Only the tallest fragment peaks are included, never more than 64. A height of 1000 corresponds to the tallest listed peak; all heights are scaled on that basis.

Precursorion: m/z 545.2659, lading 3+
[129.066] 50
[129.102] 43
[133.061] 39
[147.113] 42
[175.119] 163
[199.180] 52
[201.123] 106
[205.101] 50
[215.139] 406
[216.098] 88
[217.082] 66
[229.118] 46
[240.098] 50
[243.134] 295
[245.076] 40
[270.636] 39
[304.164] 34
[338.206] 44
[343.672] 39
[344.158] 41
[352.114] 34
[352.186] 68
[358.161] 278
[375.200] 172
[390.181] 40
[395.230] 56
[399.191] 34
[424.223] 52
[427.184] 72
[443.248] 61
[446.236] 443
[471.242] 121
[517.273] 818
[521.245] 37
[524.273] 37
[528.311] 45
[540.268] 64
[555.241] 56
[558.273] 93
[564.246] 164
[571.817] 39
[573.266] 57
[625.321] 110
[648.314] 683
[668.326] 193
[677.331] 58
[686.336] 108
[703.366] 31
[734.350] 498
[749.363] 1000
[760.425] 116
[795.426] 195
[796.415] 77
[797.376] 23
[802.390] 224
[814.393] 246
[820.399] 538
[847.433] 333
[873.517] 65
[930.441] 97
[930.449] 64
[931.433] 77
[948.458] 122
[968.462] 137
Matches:
  IEDLSQQATMAAAER: 99%
Theoretical neutral mass: 1632.7777 Da
Share of listed intensity explained: 71%
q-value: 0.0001
Neutral mass: 1632.776 Da
Stretches of unproven order: I1-E2
Peak assignments:
749.363  y7
517.273  y5
648.314  y6
820.399  y8
446.236  y4
215.139  a2
243.134  b2
358.161  b3
814.393  b7
802.390  y8-H2O
668.326  b6-H2O
375.200  y3
175.119  y1
968.462  b9-H2O
948.458  y9
471.242  b4
686.336  b6
201.123  LS internal
558.273  b5
216.098  SQ internal
931.433  y9-NH3
217.082  ED-CO internal
930.449  y9-H2O
540.268  b5-H2O
443.248  a4
229.118  DL internal
344.158  SQQ internal
245.076  ED internal
304.164  y2
797.376  b7-NH3

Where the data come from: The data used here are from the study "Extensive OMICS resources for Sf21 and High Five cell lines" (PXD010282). The study's record names Spodoptera frugiperda and Trichoplusia ni. Enzymatic digestion was performed using trypsin. The peak lists were processed by MaxQuant, which moves fragments of known charge to their 1+ m/z.